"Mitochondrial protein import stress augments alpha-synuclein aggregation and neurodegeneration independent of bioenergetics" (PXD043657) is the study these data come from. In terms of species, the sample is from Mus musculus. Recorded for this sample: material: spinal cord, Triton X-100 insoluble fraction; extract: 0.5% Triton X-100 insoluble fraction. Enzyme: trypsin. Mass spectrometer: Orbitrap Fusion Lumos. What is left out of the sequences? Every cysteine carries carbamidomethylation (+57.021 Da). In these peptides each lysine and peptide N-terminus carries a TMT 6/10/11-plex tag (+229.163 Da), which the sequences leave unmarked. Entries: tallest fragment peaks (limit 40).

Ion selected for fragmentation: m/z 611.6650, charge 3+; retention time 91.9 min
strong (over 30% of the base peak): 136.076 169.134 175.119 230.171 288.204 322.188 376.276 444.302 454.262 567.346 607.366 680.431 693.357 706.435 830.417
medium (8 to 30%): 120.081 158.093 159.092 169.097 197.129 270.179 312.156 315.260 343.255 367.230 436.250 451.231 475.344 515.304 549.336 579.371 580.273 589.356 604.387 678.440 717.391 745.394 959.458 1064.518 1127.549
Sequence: ITYVPAEHLEEFR
P(correct): 0.99
Other contenders: none
Modifications: only the fixed ones
Theoretical neutral mass: 1831.9671 Da
Explained intensity: 68%
Organism: Mus musculus
Measured neutral mass: 1831.973 Da
Stretches of unproven order: P5-A6
Marked peaks: tag ion = 230.171, b3 = 607.366, b4 = 706.435, Y immonium = 136.076, b2 = 444.302, y1 = 175.119, y5 = 693.357, int VP-CO = 169.134, y2 = 322.188, y6 = 830.417, y4 = 580.273, F immonium = 120.081, a3 = 579.371, y9 = 1127.549, b1 = 343.255, y1-NH3 = 158.093, int VP = 197.129, y3 = 451.231, b3-H2O = 589.356, int PA = 169.097, y7 = 959.458, a4 = 678.440, a1 = 315.260